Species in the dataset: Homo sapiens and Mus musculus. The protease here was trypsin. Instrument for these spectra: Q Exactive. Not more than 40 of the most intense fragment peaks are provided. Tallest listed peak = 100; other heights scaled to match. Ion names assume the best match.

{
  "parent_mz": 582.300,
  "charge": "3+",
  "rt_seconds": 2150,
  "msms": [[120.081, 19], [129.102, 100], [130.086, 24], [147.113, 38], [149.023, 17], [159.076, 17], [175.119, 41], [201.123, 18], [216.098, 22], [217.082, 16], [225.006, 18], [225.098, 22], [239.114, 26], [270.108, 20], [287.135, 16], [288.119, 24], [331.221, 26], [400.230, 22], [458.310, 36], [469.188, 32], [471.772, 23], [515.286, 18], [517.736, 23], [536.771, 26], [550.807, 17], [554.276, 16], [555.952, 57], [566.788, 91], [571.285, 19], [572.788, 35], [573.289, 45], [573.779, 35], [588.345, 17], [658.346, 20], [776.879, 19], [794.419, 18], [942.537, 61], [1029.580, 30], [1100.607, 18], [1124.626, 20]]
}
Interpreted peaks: y1 +R = 175.12 | y5 = 588.35 | y9 = 942.54 | y9(2+) = 471.77 | y10(2+) +S = 515.29 | y11 +A = 1100.61 | y11(2+) = 550.81 | y13(2+) +SQ = 658.35 | b2 +AS = 159.08 | b3 +E = 288.12 | b3-H2O = 270.11 | b17-H2O(2+) = 776.88 | ASQ internal = 287.14
Proposed peptide: ASEAASQASPSAVTSKPR
Confidence: 90%
Modifications: none
Formula: C71H121N23O28
Calculated mass: 1743.8751 Da
Explained intensity: 27%
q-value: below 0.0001
Protein: Unconventional myosin-XVB (MYO15B, Q96JP2)
Observed mass: 1743.878 Da